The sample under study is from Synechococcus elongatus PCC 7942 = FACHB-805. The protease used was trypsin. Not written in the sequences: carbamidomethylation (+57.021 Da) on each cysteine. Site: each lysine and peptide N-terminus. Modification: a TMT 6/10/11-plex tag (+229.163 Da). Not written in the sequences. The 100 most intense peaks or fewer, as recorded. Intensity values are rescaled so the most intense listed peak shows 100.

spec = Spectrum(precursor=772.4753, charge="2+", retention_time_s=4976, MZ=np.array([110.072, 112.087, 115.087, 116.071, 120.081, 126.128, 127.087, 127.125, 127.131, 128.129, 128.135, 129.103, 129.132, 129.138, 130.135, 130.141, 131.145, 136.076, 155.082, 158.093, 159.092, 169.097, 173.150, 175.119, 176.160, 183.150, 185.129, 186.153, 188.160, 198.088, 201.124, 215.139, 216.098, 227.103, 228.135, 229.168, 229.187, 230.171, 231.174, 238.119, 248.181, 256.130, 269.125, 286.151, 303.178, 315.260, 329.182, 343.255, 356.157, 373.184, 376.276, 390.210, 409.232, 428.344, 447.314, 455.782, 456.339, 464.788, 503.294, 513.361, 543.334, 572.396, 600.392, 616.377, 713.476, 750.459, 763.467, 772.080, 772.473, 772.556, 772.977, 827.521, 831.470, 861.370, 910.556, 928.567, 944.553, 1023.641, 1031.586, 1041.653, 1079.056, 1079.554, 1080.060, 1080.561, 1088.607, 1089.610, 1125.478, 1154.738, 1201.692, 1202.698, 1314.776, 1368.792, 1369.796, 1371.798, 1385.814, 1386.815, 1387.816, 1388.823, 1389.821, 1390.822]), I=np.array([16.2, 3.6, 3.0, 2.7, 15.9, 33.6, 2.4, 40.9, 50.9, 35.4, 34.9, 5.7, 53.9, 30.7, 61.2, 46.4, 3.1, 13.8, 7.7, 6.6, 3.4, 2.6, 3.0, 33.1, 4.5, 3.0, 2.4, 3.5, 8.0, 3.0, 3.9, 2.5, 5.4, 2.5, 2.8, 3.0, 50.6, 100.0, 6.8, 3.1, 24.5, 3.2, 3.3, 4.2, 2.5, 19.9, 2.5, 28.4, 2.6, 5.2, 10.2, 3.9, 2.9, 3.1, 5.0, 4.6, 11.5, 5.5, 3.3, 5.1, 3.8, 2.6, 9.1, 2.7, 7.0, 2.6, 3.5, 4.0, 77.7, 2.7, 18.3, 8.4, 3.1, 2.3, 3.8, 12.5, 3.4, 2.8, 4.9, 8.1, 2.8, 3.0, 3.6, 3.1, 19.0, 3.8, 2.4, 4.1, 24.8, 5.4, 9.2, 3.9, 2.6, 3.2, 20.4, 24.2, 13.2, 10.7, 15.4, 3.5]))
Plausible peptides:
1. LLGSLNTLLSQR - firm
Error: +4.2 ppm
Bonds covered: 11 of 11
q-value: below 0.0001
From protein: Glutathione S-transferase (Synpcc7942_1256, Q31NT3)
Organism: Synechococcus elongatus
Precursor neutral mass: 1542.936 Da
Marked peaks: 112.087 = imm(R-NH3) | 126.128 = reporter | 127.125 = reporter | 127.131 = reporter | 128.129 = reporter | 128.135 = reporter | 129.132 = reporter | 129.138 = reporter | 130.135 = reporter | 130.141 = reporter | 131.145 = reporter | 158.093 = y1-NH3 | 175.119 = y1 | 230.171 = intact tag | 231.174 = intact tag 13C | 286.151 = y2-NH3 | 303.178 = y2 | 315.260 = a1 | 329.182 = internal-LNT | 343.255 = b1 | 373.184 = y3-NH3 | 390.210 = y3 | 428.344 = a2 | 456.339 = b2 | 503.294 = y4 | 513.361 = b3 | 572.396 = a4 | 600.392 = b4 | 616.377 = y5 | 713.476 = b5 | 763.467 = prec-H2O++ | 772.473 = prec++ | 772.977 = prec++ 13C | 827.521 = b6 | 831.470 = y7 | 910.556 = b7-H2O | 928.567 = b7 | 944.553 = y8 | 1023.641 = b8-H2O | 1031.586 = y9 | 1041.653 = b8 | 1088.607 = y10 | 1089.610 = y10 13C | 1154.738 = b9 | 1201.692 = y11 | 1202.698 = y11 13C